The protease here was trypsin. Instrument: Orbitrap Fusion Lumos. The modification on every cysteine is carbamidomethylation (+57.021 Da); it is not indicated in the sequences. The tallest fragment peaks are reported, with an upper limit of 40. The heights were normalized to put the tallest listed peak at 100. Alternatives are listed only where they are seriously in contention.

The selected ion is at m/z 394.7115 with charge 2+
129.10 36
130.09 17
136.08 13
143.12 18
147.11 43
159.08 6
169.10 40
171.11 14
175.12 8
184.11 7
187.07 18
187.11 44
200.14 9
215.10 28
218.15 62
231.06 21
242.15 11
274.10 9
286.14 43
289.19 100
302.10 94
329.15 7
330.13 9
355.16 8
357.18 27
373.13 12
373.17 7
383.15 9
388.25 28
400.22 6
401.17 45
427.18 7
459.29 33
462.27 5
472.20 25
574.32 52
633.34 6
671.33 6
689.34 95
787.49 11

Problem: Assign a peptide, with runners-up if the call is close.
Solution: VDDAVAAK [99%]

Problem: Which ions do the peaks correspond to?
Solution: 147.11: y1; 218.15: y2; 289.19: y3; 388.25: y4; 459.29: y5; 574.32: y6; 689.34: y7; 215.10: b2; 330.13: b3; 401.17: b4; 129.10: y1-H2O; 130.09: y1-NH3; 200.14: y2-H2O; 671.33: y7-H2O; 383.15: b4-H2O; 187.11: a2; 373.17: a4; 143.12: int(AV-CO); 159.08: int(DA-CO); 171.11: int(AV); 187.07: int(DA); 231.06: int(DD); 242.15: int(AVA); 286.14: int(DAV); 302.10: int(DDA); 357.18: int(DAVA)

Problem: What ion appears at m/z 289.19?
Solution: m/z 289.19 corresponds to y3, i.e. the last 3 residues (AAK), charge 1+.

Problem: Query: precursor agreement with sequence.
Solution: The theoretical m/z is 394.7111, which gives an error of +1.1 ppm.

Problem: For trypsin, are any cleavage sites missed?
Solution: Zero missed sites.

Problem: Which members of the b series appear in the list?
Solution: b2, b3 and b4.